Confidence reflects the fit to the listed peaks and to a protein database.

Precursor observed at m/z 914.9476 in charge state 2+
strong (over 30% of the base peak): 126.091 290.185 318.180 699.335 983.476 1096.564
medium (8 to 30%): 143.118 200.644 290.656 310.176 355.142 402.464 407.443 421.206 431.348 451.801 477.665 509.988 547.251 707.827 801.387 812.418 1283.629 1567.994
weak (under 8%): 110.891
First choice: (+42.01)-KFNDWLGNLPYEYK (very strong)
Modified residues: acetylation on the N-terminus; Precursor error: -1.4 ppm; Protein's organism: Homo sapiens; Order taken from the database: K1-F2, N3-D4, G7-N8, P10-E12, Y13-K14
Peak labels:
| m/z | ion |
|---|---|
| 143.118 | a1 |
| 290.185 | a2 |
| 310.176 | y2 |
| 318.180 | b2 |
| 421.206 | y3-H2O |
| 547.251 | b4 |
| 699.335 | y5 |
| 812.418 | y6 |
| 983.476 | y8 |
| 1096.564 | y9 |

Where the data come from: Organism of origin: Homo sapiens. Enzyme: trypsin. Fragmentation = HCD.